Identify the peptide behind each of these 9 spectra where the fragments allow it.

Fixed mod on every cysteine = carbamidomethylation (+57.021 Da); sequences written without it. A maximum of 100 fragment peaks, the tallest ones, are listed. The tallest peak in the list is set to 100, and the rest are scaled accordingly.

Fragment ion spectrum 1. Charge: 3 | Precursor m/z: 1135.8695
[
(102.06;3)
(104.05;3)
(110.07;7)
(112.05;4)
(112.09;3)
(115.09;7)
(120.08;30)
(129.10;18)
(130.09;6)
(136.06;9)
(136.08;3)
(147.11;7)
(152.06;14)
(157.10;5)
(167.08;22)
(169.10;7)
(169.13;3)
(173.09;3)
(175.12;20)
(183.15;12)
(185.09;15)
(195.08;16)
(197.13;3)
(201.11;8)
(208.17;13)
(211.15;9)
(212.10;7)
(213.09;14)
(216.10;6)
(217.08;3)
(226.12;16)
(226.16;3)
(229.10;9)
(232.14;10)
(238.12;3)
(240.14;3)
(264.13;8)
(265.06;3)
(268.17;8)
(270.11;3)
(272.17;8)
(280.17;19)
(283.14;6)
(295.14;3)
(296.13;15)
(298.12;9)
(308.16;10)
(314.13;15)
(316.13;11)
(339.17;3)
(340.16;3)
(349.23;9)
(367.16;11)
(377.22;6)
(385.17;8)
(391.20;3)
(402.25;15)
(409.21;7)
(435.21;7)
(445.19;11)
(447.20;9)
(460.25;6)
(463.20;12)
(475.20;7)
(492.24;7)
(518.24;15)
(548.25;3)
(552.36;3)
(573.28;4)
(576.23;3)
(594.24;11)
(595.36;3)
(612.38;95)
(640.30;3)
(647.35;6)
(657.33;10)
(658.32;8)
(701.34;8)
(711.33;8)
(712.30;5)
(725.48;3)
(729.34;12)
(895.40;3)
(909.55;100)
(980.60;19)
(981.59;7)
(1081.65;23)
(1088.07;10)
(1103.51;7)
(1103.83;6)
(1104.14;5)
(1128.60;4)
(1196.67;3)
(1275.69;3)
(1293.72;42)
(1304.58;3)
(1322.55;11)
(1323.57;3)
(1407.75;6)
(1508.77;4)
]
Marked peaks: 175.12 -> y1; 232.14 -> y2; 402.25 -> y4; 612.38 -> y6; 725.48 -> y7; 909.55 -> y9; 980.60 -> y10; 1081.65 -> y11; 1196.67 -> y12; 1293.72 -> y13; 647.35 -> y13++; 1407.75 -> y14; 1508.77 -> y15; 1103.51 -> y33+++; 229.10 -> b2; 316.13 -> b3; 463.20 -> b4; 594.24 -> b5; 1322.55 -> b14; 595.36 -> y6-NH3; 1275.69 -> y13-H2O; 298.12 -> b3-H2O; 445.19 -> b4-H2O; 576.23 -> b5-H2O; 1304.58 -> b14-H2O; 201.11 -> a2; 435.21 -> a4; 157.10 -> internal PS-CO; 167.08 -> internal PS-H2O; 169.10 -> internal AP; 173.09 -> internal TA; 183.15 -> internal PI-CO; 185.09 -> internal PS; 211.15 -> internal PI; 212.10 -> internal NP; 213.09 -> internal PD; 216.10 -> internal TN; 217.08 -> internal DT; 226.12 -> internal PQ; 265.06 -> internal PS[Phospho]; 268.17 -> internal PIG; 283.14 -> internal PQG; 296.13 -> internal PDT-H2O; 314.13 -> internal PDT; 340.16 -> internal PQGG; 385.17 -> internal PDTA; 475.20 -> internal PS[Phospho]PI; 104.05 -> immonium M; 112.09 -> immonium R-NH3; 120.08 -> immonium F; 981.59 -> y10 13C; 1103.83 -> y33+++ 13C; 1323.57 -> b14 13C
Candidate sequences: {"PMSFMPQGGGGFGAPS[Phospho]PITTNPDTAPSIPIGLGR": "leaning, 80%", "PMSFMPQGGGGFGAPSPIT[Phospho]TNPDTAPSIPIGLGR": "doubtful, 10%", "PMSFMPQGGGGFGAPSPITT[Phospho]NPDTAPSIPIGLGR": "doubtful, 5%"}
Too few site-determining ions to place the modification firmly.

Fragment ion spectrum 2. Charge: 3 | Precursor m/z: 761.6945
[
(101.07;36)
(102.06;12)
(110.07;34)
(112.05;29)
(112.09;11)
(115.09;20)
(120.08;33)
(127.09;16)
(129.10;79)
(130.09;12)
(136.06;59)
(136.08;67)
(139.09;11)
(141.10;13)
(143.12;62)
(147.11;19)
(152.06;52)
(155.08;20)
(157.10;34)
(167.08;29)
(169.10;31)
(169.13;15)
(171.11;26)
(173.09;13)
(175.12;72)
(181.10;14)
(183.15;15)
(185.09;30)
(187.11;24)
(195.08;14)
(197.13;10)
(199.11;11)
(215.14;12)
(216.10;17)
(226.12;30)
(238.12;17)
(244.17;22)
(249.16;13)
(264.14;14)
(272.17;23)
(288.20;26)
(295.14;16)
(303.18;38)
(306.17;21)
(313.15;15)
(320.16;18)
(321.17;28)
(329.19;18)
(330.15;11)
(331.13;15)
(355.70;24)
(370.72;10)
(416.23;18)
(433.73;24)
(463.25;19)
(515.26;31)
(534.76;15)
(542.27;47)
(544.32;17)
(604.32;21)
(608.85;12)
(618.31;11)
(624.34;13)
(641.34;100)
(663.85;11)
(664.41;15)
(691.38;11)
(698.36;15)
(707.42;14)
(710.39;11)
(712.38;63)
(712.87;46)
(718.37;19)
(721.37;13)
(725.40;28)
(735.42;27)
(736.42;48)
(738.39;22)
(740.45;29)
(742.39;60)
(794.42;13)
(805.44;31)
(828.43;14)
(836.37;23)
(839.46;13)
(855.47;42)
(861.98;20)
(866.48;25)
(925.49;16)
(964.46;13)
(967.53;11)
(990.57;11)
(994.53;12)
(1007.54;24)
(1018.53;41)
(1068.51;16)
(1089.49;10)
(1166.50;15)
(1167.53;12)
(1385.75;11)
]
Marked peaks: 175.12 -> y1; 329.19 -> y3; 416.23 -> y4; 641.34 -> y6; 321.17 -> y6++; 742.39 -> y7; 855.47 -> y8; 1018.53 -> y9; 836.37 -> b8; 1166.50 -> b11; 264.14 -> y5-NH3++; 542.27 -> b6-H3PO4; 320.16 -> b7-H3PO4++; 738.39 -> b8-H3PO4; 433.73 -> b9-H3PO4++; 1068.51 -> b11-H3PO4; 534.76 -> b11-H3PO4++; 295.14 -> internal PQS-H2O; 313.15 -> internal PQS; 331.13 -> internal QSD; 101.07 -> immonium Q; 112.09 -> immonium R-NH3; 136.08 -> immonium Y
Candidate sequences: {"RSTGAS[Phospho]PVQSDVYITPQSPGR": "fairly confident, 85%", "RS[Phospho]TGASPVQSDVYITPQSPGR": "doubtful, 10%"}
Too few site-determining ions to place the modification firmly.

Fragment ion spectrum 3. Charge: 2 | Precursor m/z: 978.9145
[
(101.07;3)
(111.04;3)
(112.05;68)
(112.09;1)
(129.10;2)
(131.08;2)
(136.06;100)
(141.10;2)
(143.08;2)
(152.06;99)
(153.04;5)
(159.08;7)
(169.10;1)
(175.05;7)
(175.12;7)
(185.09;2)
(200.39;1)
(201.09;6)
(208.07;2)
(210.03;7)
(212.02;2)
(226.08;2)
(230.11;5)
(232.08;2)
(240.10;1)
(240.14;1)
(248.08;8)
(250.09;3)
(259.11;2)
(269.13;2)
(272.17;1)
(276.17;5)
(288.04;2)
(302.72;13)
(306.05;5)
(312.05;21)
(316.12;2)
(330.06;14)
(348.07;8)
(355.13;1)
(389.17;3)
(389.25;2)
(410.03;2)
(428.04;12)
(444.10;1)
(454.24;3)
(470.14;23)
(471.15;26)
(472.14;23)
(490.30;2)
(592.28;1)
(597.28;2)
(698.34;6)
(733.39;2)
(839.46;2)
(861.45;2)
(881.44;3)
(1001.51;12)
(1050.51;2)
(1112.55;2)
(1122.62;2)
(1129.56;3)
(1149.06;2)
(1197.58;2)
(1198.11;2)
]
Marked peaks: no assignments
Candidate sequences: not identified

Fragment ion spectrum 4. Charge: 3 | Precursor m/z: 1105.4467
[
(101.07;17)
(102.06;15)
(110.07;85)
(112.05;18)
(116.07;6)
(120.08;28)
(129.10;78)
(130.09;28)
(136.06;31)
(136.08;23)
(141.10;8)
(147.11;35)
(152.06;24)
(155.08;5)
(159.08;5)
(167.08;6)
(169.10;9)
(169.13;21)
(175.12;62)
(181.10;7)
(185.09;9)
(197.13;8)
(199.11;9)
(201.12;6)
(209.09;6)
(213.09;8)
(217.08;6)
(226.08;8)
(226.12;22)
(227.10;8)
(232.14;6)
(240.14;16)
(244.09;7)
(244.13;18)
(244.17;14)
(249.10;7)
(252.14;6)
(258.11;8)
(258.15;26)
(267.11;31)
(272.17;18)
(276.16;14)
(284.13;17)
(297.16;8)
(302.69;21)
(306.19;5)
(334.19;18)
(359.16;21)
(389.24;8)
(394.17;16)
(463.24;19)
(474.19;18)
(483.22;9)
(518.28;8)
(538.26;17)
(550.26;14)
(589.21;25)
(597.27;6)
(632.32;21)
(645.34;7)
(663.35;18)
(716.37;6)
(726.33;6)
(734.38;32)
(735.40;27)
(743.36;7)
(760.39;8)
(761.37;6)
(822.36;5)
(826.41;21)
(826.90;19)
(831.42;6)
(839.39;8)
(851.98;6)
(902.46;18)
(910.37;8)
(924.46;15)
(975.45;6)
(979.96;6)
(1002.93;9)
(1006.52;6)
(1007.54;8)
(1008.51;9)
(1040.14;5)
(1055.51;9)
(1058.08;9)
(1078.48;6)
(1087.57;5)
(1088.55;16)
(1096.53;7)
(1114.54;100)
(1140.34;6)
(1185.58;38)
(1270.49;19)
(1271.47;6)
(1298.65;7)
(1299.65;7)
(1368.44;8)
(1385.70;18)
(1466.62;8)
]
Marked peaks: 147.11 -> y1; 276.16 -> y2; 389.24 -> y3; 518.28 -> y4; 632.32 -> y5; 760.39 -> y6; 831.42 -> y7; 902.46 -> y8; 1114.54 -> y10; 1185.58 -> y11; 1298.65 -> y12; 1385.70 -> y13; 826.41 -> y15++; 924.46 -> y17++; 244.13 -> b2; 359.16 -> b3; 474.19 -> b4; 589.21 -> b5; 129.10 -> y1-H2O; 130.09 -> y1-NH3; 258.15 -> y2-H2O; 743.36 -> y6-NH3; 1096.53 -> y10-H2O; 226.12 -> b2-H2O; 227.10 -> b2-NH3; 1140.34 -> b10-H3PO4; 1368.44 -> b12-H3PO4; 258.11 -> internal DAA; 284.13 -> internal APD; 334.19 -> internal PVH; 463.24 -> internal PVHE; 483.22 -> internal PDAAQ; 550.26 -> internal PVHES; 597.27 -> internal PDAAQN; 663.35 -> internal PVHESL; 101.07 -> immonium Q; 102.06 -> immonium E; 110.07 -> immonium H; 826.90 -> y15++ 13C; 1299.65 -> y12 13C
Candidate sequences: {"KDDDDS[Phospho]ES[Phospho]ADEVPVHESLAPDAAQNEIEK at M+1": "confident, 99%"}

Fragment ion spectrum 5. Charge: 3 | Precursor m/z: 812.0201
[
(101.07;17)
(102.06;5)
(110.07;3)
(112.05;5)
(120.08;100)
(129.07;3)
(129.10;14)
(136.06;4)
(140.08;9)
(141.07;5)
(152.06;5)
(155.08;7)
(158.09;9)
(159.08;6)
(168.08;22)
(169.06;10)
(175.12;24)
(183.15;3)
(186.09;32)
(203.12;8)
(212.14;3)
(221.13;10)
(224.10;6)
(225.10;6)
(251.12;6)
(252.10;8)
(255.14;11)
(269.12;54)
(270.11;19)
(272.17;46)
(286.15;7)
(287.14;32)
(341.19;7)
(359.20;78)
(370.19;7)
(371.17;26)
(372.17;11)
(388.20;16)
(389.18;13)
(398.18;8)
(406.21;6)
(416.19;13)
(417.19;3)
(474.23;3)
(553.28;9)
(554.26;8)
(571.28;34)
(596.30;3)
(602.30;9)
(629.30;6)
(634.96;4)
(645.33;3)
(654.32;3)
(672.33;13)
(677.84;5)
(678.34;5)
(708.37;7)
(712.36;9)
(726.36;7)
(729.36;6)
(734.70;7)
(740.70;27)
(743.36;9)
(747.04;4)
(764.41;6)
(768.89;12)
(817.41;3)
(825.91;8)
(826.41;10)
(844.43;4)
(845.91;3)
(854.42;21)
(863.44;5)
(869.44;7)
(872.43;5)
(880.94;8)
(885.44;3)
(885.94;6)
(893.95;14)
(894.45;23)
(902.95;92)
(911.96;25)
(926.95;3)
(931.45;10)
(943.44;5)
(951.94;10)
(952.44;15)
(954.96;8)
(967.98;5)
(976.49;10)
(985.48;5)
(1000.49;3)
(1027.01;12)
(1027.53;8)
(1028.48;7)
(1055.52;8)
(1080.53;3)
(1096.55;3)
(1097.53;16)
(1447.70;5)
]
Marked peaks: 175.12 -> y1; 272.17 -> y2; 359.20 -> y3; 474.23 -> y4; 571.28 -> y5; 286.15 -> y5++; 672.33 -> y6; 743.36 -> y7; 931.45 -> y9; 186.09 -> b2; 255.14 -> y2-NH3; 341.19 -> y3-H2O; 553.28 -> y5-H2O; 554.26 -> y5-NH3; 654.32 -> y6-H2O; 826.41 -> y8-H2O; 1097.53 -> y11-H3PO4; 677.84 -> y13-H3PO4++; 863.44 -> y17-H3PO4++; 911.96 -> y18-H3PO4++; 951.94 -> y18-H2O++; 985.48 -> y19-H3PO4++; 168.08 -> b2-H2O; 169.06 -> b2-NH3; 269.12 -> b3-H3PO4; 416.19 -> b4-H3PO4; 101.07 -> a1; 158.09 -> a2; 155.08 -> internal PG; 120.08 -> immonium F; 678.34 -> y13-H3PO4++ 13C; 952.44 -> y18-H2O++ 13C
Candidate sequences: {"QGT[Phospho]FPGNLSRTPS[Phospho]STATPDSPR": "doubtful, 25%", "QGTFPGNLS[Phospho]RTPS[Phospho]STATPDSPR": "doubtful, 25%", "QGTFPGNLSRT[Phospho]PS[Phospho]STATPDSPR": "doubtful, 20%", "QGT[Phospho]FPGNLSRT[Phospho]PSSTATPDSPR": "doubtful, 10%"}
Too few site-determining ions to place the modification firmly.

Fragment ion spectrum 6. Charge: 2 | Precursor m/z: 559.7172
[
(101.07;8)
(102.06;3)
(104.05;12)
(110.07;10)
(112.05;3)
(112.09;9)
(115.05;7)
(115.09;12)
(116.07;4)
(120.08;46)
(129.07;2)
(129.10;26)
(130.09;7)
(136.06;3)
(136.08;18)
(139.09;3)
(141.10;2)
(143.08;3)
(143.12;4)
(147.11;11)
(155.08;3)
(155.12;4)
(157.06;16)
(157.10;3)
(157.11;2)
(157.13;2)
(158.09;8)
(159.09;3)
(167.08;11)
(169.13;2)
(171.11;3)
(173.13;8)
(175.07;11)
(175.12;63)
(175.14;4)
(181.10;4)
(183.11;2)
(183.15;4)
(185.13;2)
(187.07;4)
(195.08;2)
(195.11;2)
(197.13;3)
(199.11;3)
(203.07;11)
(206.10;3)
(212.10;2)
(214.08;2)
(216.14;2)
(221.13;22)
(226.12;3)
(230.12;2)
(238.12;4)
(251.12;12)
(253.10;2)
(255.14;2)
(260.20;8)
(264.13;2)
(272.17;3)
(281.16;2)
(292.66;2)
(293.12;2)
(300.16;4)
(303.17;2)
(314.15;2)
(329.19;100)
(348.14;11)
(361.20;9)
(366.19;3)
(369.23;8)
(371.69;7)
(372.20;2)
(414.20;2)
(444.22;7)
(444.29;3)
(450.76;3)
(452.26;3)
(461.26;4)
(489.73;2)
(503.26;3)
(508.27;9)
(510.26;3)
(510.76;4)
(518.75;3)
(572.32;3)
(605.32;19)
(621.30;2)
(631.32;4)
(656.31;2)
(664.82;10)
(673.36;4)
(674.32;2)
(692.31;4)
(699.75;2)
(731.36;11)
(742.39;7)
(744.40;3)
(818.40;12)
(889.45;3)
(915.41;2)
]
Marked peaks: 175.12 -> y1; 361.20 -> y2; 508.27 -> y3; 605.32 -> y4; 303.17 -> y4++; 203.07 -> b2; 157.11 -> y1-H2O; 158.09 -> y1-NH3; 731.36 -> y6-H3PO4; 366.19 -> y6-H3PO4++; 818.40 -> y7-H3PO4; 175.07 -> a2; 112.09 -> immonium R-NH3; 120.08 -> immonium F; 159.09 -> immonium W
Candidate sequences: {"SDSGS[Phospho]PFWR": "confident, 98%"}

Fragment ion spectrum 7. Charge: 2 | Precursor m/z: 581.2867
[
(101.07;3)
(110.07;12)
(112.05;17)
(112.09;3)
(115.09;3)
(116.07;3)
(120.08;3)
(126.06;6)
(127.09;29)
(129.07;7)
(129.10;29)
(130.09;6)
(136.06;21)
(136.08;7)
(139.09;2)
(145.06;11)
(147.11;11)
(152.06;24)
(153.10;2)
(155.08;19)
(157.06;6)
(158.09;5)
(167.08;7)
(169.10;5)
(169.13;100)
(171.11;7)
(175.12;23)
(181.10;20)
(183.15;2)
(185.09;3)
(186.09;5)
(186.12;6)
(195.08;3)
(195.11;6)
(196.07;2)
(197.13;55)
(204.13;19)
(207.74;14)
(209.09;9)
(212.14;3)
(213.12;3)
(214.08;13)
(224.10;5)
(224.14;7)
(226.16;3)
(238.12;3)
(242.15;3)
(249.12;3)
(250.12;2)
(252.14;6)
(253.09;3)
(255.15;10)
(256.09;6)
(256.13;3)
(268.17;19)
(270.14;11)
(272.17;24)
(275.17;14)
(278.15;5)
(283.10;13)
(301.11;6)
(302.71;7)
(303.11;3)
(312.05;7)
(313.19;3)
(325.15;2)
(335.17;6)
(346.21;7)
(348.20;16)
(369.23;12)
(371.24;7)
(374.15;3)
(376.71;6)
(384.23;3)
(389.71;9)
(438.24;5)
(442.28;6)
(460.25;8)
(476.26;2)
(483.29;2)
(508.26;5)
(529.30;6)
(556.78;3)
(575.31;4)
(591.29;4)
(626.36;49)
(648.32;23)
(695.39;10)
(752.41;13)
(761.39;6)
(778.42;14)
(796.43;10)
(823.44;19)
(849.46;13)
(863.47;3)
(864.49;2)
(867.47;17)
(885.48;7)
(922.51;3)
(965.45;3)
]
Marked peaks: 175.12 -> y1; 272.17 -> y2; 371.24 -> y3; 442.28 -> y4; 626.36 -> y6; 965.45 -> y9; 197.13 -> b2; 268.17 -> b3; 158.09 -> y1-NH3; 255.15 -> y2-NH3; 695.39 -> y7-H3PO4; 348.20 -> y7-H3PO4++; 796.43 -> y8-H3PO4; 867.47 -> y9-H3PO4; 169.13 -> a2; 238.12 -> internal PSA-H2O; 256.13 -> internal PSA; 112.09 -> immonium R-NH3
Candidate sequences: {"PVATS[Phospho]PSAVPR": "confident, 98%"}

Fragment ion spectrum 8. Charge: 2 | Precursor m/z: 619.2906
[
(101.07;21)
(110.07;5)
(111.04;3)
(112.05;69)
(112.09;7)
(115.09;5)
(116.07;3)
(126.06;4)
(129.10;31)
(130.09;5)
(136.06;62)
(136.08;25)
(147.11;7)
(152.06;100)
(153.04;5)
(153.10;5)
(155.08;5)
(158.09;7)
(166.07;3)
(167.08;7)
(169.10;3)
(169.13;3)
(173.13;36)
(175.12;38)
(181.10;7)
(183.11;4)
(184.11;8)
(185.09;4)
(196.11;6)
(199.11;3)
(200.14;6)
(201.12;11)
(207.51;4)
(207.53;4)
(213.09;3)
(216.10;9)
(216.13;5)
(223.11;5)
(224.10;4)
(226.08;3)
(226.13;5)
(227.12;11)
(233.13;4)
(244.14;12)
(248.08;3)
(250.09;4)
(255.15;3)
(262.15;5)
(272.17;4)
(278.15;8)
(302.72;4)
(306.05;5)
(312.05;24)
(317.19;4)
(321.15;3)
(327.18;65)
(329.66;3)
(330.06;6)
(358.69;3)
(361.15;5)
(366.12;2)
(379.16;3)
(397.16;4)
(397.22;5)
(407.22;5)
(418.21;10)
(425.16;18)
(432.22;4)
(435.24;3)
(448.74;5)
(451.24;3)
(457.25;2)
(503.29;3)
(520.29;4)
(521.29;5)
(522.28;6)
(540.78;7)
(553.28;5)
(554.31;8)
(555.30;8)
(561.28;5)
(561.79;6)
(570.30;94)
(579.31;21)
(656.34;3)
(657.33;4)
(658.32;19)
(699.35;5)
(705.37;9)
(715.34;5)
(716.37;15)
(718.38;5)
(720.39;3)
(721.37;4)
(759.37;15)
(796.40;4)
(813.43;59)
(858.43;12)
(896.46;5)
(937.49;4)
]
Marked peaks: 175.12 -> y1; 435.24 -> y3; 716.37 -> y6; 358.69 -> y6++; 813.43 -> y7; 407.22 -> y7++; 244.14 -> b2; 425.16 -> b3; 158.09 -> y1-NH3; 321.15 -> y2-NH3; 418.21 -> y3-NH3; 699.35 -> y6-NH3; 796.40 -> y7-NH3; 896.46 -> y8-H3PO4; 448.74 -> y8-H3PO4++; 226.13 -> b2-H2O; 227.12 -> b2-NH3; 327.18 -> b3-H3PO4; 705.37 -> b7-H3PO4; 397.16 -> a3; 570.30 -> prec-H3PO4++; 112.09 -> immonium R-NH3; 136.08 -> immonium Y
Candidate sequences: {"SRT[Phospho]PPPSPYR": "confident, 99%"}

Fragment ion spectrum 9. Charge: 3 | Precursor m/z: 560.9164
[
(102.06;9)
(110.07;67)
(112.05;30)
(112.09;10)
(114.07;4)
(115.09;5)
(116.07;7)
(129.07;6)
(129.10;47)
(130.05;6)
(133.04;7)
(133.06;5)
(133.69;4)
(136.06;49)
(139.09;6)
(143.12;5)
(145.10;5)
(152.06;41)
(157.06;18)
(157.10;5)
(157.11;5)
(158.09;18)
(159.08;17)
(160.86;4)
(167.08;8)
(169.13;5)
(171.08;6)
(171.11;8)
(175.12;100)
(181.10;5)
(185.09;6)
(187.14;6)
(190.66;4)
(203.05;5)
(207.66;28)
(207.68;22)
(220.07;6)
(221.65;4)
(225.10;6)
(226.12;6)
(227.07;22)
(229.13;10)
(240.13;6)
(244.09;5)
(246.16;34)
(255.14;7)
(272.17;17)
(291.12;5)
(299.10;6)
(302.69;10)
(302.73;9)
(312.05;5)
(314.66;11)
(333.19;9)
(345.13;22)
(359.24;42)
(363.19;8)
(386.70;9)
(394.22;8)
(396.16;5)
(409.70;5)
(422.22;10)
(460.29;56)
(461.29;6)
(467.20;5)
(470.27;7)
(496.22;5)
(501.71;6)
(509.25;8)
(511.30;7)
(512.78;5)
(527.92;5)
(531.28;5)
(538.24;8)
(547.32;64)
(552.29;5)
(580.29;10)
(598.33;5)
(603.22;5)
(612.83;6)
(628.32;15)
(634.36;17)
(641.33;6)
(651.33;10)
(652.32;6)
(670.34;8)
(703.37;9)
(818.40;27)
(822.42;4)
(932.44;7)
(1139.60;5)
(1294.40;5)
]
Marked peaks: 175.12 -> y1; 246.16 -> y2; 359.24 -> y3; 460.29 -> y4; 547.32 -> y5; 634.36 -> y6; 171.11 -> b2; 422.22 -> b4; 509.25 -> b5; 580.29 -> b6; 651.33 -> b7; 157.11 -> y1-H2O; 158.09 -> y1-NH3; 229.13 -> y2-NH3; 703.37 -> y7-H3PO4; 818.40 -> y8-H3PO4; 409.70 -> y8-H3PO4++; 932.44 -> y9-H3PO4; 143.12 -> a2; 394.22 -> a4; 552.29 -> a6; 159.08 -> internal SA; 225.10 -> internal HS; 110.07 -> immonium H; 112.09 -> immonium R-NH3; 461.29 -> y4 13C; 652.32 -> b7 13C
Candidate sequences: {"LGNHSAANDS[Phospho]SSTIAR": "confident, 98%"}

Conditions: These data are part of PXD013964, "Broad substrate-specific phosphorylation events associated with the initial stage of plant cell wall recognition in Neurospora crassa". organism=Neurospora crassa. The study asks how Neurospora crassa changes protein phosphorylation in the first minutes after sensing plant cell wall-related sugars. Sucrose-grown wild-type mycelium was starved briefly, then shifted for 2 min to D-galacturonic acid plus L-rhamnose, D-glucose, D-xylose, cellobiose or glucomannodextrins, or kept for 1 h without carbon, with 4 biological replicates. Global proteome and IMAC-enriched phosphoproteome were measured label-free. The experiment used Q Exactive as its mass spectrometer.